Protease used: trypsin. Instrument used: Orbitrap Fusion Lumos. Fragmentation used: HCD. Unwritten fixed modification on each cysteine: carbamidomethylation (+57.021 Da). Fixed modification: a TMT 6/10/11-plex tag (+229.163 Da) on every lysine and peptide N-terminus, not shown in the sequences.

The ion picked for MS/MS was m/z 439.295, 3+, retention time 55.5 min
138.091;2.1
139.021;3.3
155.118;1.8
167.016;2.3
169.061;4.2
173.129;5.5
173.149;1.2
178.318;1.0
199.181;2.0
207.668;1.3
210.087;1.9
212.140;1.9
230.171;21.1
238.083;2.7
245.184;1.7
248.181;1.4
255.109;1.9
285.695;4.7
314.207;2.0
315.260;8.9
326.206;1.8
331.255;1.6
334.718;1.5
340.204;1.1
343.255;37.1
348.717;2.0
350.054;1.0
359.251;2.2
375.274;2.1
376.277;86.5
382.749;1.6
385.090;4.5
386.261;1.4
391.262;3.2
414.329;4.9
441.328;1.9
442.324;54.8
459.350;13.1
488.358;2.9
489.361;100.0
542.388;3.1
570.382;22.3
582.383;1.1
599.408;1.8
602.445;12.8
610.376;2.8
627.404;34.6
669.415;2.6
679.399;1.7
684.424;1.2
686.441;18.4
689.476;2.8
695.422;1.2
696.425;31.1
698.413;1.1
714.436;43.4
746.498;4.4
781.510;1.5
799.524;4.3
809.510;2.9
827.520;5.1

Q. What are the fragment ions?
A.
y1 376.277
y2 489.361
y2^2 245.184
y3 602.445
y4 689.476
y5 746.498
b1 343.255
b2 442.324
b3 570.382
b4 627.404
b5 714.436
b6 827.520
y1-NH3 359.251
b4-NH3 610.376
b5-H2O 696.425
b6-H2O 809.510
a1 315.260
a2 414.329
a3 542.388
a4 599.408
a5 686.441
a6 799.524
int. SIL 314.207
intact tag 230.171

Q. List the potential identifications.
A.
  LVQGSILK - 0.99

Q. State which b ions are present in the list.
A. b1, b2, b3, b4, b5 and b6.

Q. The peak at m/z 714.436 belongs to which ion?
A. m/z 714.436 corresponds to b5, i.e. the first 5 residues (LVQGS), charge 1+.

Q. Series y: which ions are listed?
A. y1, y2, y3, y4 and y5.